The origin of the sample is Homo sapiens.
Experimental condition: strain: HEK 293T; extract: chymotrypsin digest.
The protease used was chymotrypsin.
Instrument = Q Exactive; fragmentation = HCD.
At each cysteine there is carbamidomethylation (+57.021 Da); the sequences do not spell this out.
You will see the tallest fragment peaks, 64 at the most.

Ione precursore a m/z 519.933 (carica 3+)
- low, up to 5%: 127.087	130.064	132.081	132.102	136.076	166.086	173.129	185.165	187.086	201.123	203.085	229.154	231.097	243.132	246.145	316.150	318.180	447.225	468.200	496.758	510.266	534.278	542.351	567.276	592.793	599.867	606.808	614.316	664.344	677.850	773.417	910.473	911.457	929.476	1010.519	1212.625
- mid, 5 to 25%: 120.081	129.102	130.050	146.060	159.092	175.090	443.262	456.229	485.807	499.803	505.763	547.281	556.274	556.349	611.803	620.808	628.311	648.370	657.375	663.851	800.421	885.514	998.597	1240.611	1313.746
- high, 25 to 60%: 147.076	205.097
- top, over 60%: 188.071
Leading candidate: AMQHVRSTVTELW (near certain, 99%)
Calculated monoisotopic mass: 1556.7769 Da
Cleavages seen: 8 of 12
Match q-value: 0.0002
Source protein: DnaJ homolog subfamily C member 10 (DNAJC10, Q8IXB1)
Position in protein: 229-241
Observed mass: 1556.777 Da
Stretches of unproven order: A1-M2, Q3-H4, R6-T8
Explained peaks:
- y1, 205.097
- y2, 318.180
- y3, 447.225
- b2, 203.085
- b4, 468.200
- b5, 567.276
- b8, 911.457
- b8²⁺, 456.229
- b9, 1010.519
- b9²⁺, 505.763
- b11, 1240.611
- b11²⁺, 620.808
- y1-H2O, 187.086
- b9-H2O²⁺, 496.758
- b10-H2O²⁺, 547.281
- b11-H2O²⁺, 611.803
- a2, 175.090
- W immonium, 159.092